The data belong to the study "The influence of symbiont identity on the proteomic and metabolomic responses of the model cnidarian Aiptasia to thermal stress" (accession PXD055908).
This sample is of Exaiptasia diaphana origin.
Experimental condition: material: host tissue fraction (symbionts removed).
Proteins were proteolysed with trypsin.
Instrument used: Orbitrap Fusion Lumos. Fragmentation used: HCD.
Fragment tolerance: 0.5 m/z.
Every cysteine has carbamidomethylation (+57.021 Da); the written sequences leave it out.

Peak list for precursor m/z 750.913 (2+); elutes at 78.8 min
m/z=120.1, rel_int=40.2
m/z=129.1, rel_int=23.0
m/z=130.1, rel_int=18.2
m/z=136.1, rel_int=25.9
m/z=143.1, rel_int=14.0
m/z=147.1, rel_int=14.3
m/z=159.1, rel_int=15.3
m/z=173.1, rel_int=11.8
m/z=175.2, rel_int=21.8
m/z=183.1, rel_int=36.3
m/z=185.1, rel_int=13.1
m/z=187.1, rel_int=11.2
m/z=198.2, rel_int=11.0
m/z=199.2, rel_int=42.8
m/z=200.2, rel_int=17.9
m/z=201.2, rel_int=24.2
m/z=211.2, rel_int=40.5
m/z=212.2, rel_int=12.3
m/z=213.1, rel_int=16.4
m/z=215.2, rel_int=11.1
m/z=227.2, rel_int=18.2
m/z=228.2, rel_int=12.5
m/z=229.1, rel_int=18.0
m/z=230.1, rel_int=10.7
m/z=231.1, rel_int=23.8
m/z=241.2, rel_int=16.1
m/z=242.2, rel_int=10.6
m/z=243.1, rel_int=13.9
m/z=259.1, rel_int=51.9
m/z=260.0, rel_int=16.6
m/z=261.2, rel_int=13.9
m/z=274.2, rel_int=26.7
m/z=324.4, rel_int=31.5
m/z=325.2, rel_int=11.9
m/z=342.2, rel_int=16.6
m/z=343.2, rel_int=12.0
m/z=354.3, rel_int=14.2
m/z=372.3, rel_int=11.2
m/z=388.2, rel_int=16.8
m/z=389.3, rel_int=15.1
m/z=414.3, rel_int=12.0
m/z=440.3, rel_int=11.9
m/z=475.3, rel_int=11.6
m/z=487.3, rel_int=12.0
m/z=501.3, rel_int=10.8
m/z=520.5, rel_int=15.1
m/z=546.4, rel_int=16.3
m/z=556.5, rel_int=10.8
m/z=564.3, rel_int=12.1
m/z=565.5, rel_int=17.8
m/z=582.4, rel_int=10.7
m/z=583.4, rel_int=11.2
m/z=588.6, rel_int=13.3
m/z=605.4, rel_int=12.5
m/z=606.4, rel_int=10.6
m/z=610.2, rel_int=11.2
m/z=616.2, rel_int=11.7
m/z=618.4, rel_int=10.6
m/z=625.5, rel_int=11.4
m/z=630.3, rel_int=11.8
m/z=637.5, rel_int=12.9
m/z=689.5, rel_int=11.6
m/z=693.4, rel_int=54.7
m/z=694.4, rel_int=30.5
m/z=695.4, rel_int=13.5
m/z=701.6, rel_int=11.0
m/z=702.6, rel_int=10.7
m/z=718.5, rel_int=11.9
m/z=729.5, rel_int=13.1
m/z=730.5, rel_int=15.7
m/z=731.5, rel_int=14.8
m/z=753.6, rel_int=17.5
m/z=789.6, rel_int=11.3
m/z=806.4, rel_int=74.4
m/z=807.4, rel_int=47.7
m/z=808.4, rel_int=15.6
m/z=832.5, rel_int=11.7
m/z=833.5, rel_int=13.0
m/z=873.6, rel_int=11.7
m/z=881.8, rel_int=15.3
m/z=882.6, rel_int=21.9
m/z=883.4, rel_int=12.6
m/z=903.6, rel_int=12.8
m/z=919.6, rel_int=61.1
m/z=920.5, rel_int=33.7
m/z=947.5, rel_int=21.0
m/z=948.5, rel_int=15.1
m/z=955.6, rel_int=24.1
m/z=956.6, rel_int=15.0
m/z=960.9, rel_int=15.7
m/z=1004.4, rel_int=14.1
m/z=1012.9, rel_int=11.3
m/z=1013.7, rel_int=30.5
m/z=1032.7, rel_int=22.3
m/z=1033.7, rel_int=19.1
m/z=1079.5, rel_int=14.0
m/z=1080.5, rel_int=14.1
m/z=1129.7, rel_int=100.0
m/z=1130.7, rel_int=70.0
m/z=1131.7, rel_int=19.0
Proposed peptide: EELPLIIFANWR, probability 99%
Mods: none; Chemical formula: C72H109N17O18; Share of listed intensity explained: 39%; Protein match: Acetyl-CoA carboxylase (A0A913XDL4); Location: 1884-1895; Measured neutral mass: 1499.811 Da; Residues whose order the peaks leave open: N10-W11
Interpreted peaks: 120.1 immonium F, 159.1 immonium W, 175.2 y1, 231.1 a2, 241.2 b2-H2O, 259.1 b2, 354.3 b3-H2O, 372.3 b3, 475.3 y3, 546.4 y4, 564.3 b5-H2O, 582.4 b5, 693.4 y5, 694.4 y5+i, 806.4 y6, 807.4 y6+i, 919.6 y7, 920.5 y7+i, 955.6 b8, 956.6 b8+i, 1032.7 y8, 1129.7 y9, 1130.7 y9+i